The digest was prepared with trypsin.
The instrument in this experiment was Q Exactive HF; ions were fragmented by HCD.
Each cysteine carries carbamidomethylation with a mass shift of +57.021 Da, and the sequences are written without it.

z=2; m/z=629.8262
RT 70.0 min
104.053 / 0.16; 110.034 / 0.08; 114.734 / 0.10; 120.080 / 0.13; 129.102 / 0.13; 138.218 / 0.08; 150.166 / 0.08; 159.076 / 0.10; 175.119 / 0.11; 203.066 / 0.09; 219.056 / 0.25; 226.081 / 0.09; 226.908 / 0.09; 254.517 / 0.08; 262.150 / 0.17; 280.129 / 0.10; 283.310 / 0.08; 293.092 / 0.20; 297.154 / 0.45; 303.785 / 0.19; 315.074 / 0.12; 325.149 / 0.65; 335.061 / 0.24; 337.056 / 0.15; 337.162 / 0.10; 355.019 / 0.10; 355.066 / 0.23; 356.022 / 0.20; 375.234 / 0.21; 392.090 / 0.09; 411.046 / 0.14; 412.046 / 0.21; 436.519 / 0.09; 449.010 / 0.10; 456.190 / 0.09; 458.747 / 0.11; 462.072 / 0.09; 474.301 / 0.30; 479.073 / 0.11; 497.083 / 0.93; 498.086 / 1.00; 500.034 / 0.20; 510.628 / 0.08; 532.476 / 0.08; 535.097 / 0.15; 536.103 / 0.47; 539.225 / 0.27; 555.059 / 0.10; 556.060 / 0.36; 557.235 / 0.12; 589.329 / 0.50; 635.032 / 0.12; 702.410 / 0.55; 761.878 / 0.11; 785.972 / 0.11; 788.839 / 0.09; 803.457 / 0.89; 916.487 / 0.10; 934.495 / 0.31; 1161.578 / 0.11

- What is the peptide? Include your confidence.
  (pyro)-QNVMTIDVLSR, confident

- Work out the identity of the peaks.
  104.053 imm(M) | 175.119 y(1) | 226.081 b(2) | 262.150 y(2) | 297.154 a(3) | 325.149 b(3) | 375.234 y(3) | 456.190 b(4) | 458.747 y(8)-H2O²⁺ | 474.301 y(4) | 539.225 b(5)-H2O | 557.235 b(5) | 589.329 y(5) | 702.410 y(6) | 803.457 y(7) | 916.487 y(8)-H2O | 934.495 y(8)

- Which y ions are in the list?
  y1, y2, y3, y4, y5, y6, y7 and y8.